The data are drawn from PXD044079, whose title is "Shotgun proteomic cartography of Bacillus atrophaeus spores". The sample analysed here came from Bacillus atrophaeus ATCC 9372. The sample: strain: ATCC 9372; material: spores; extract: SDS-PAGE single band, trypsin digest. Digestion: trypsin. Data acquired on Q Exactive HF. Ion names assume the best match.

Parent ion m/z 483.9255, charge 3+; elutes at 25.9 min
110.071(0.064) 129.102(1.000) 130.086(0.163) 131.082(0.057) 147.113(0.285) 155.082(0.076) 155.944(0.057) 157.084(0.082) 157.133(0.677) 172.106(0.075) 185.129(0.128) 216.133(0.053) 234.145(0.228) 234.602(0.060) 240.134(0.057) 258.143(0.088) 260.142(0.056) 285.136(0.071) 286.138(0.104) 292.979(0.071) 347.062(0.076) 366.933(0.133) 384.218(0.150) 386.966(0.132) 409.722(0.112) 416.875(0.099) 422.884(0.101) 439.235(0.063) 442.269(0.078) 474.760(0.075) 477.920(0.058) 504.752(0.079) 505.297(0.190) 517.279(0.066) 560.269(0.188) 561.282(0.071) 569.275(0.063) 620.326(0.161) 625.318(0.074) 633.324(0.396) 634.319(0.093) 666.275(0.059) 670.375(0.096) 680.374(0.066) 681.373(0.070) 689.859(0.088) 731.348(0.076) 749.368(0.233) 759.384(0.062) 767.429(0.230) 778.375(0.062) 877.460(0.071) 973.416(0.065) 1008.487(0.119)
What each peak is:
147.113 y1
234.145 y2
505.297 y5
620.326 y6
749.368 y7
877.460 y8
439.235 y8²⁺
504.752 y9²⁺
569.275 y10²⁺
633.324 y11²⁺
689.859 y12²⁺
185.129 b2
442.269 b4
129.102 y1-H2O
130.086 y1-NH3
216.133 y2-H2O
560.269 y10-H2O²⁺
157.133 a2
477.920 parent-H2O³⁺
240.134 int(KE-H2O)
258.143 int(KE)
260.142 int(MK)
517.279 int(KEMK)
Match: ALKEMKEDGTLSK, probability 0.99
Modifications: none; Elemental formula: C61H108N16O22S; Explained intensity: 62%; Bond coverage: 10 of 12; Stretches of unproven order: G9-L11